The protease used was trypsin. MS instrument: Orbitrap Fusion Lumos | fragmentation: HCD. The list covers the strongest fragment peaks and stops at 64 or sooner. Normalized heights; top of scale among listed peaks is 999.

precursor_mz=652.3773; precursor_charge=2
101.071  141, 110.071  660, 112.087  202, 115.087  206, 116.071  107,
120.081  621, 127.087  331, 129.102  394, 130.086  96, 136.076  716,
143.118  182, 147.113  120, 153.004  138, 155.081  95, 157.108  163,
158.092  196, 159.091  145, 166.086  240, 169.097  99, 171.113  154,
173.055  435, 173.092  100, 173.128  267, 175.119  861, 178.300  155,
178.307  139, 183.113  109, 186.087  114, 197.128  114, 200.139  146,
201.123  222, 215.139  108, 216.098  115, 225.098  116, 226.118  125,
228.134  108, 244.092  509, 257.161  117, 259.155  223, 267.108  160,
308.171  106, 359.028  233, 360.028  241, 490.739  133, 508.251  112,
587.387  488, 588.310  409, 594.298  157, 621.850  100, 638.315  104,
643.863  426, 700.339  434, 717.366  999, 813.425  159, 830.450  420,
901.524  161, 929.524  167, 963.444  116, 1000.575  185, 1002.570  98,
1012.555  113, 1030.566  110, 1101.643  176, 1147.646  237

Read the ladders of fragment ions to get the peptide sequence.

With m/z 652.3773 and charge 2+, the precursor has a neutral mass of 1302.740 Da.

The y ladder begins at 19.018 (water plus a proton) and is read from the C-terminus:
y1 175.119: +156.101 = R
y? 587.387: +412.268 = a gap, not read here
y? 1000.575: +413.188 = a gap, not read here
y? 1147.646: +147.071 = F
Spacing between the final y ion and MH+: 156.10 = R

b series from the N-terminal end, starting value H+ (1.007):
b? 717.366: +716.359 = a gap, not read here
b? 830.450: +113.084 = L/I
b? 929.524: +99.074 = V
b? 1030.566: +101.042 = T
From the last b ion up to MH+ less water: 255.17 = a gap, perhaps R + V

Given the precursor mass, the b ion at 1030.566 and the y ion at 175.119 break bonds that are 99.07 apart: V

These singly charged ions give only part of the sequence: RF[413.188]LVTVR. Any L could be I.

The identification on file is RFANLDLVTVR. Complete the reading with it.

The gap of 413.188 is ANLD, calculated 413.191.
Peptide mass: 1302.741 Da (calculated).

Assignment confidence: high
Ions assigned:
175.119: y1 +R
587.387: y5
1000.575: y9
1147.646: y10 +F
717.366: b6
830.450: b7 +L
929.524: b8 +V
1030.566: b9 +T
157.108: y1-18
158.092: y1-17
257.161: y2-17
700.339: b6-17
813.425: b7-17
1012.555: b9-18
901.524: a8
1002.570: a9
643.863: precursor-17(2+)
112.087: R-17 immonium
120.081: F immonium